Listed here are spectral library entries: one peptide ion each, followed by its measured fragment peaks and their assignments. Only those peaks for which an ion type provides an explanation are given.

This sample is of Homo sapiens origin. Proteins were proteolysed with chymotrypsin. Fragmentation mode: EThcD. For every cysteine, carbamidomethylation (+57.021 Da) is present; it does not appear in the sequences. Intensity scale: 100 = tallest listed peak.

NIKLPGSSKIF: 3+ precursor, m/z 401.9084
640.415 <100>(c6) 373.256 <95>(c3) 832.470 <89>(z8) 814.479 <82>(c8) 471.791 <82>(c9^2) 565.312 <77>(z5) 528.333 <71>(c10^2) 727.447 <67>(c7) 478.280 <53>(z4) 391.247 <31>(z3)
488.796 <20>(y9^2) 622.333 <16>(z6) 942.574 <13>(c9) 1055.659 <13>(c10) 960.565 <12>(z9) 200.140 <11>(a2) 396.237 <10>(prec-17^3) 395.905 <7>(prec-18^3) 228.135 <6>(b2) 638.351 <6>(y6)
537.329 <6>(z10^2)
How sure: 0.99

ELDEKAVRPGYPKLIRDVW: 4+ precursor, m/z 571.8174
742.419 <100>(z12^2) 802.430 <87>(c7) 956.040 <58>(z16^2) 785.445 <45>(z6) 666.710 <44>(c17^3) 628.368 <44>(c16^3) 686.866 <43>(c12^2) 556.807 <43>(c10^2) 1173.652 <37>(z9) 632.326 <37>(c5)
864.498 <35>(c15^2+i) 375.188 <34>(c3) 942.047 <33>(c16^2) 790.950 <31>(y13-18^2) 741.417 <30>(y12-18^2) 504.231 <29>(c4) 863.996 <28>(c15^2) 891.518 <28>(z15^2)
How sure: 0.99

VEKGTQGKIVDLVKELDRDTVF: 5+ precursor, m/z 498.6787
423.247 <100>(c8^2) 717.387 <92>(c7) 586.837 <91>(c11^2) 504.976 <79>(c14^3) 532.310 <77>(c5) 978.467 <74>(z8) 374.241 <68>(c3) 660.365 <68>(c6) 749.084 <67>(z20^3) 706.720 <67>(z19^3+i)
714.404 <67>(c19^3) 529.324 <61>(c10^2) 887.499 <55>(z15^2) 659.862 <54>(z11^2) 706.386 <46>(z19^3) 653.696 <45>(z17^3) 676.062 <43>(c18^3) 547.991 <36>(c15^3) 849.425 <34>(z7) 479.789 <33>(c9^2)
766.910 <31>(z13^2) 359.199 <31>(c7^2) 692.914 <30>(c13^2) 229.119 <30>(b2) 637.332 <30>(y5) 431.262 <30>(c4) 736.340 <28>(z6) 585.686 <28>(c16^3)
How sure: 0.99

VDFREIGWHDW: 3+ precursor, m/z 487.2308
579.297 <100>(c9^2) 636.811 <57>(c10^2) 535.300 <52>(c4) 926.393 <50>(z7) 1082.495 <46>(z8) 834.448 <43>(c7) 797.350 <38>(z6) 1157.586 <35>(c9) 664.341 <29>(c5) 627.244 <27>(z4)
1020.527 <26>(c8) 379.198 <25>(c3) 615.285 <25>(z9^2) 813.369 <23>(y6) 1230.568 <22>(z9+1) 700.285 <17>(y5) 623.293 <16>(y9^2) 1345.594 <14>(z10+1) 942.411 <10>(y7)
How sure: 0.99

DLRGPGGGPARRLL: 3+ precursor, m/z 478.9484
604.343 <100>(c12^2) 670.365 <99>(c7) 1051.578 <93>(c11) 766.482 <86>(z7) 660.885 <63>(c13^2) 556.321 <62>(c5) 402.247 <58>(c3) 595.855 <55>(z12^2) 880.525 <54>(z9) 1034.600 <50>(z11)
895.476 <48>(c10) 823.505 <47>(z8) 613.343 <47>(c6) 541.371 <37>(z4) 1191.708 <27>(z12+1)
How sure: 0.99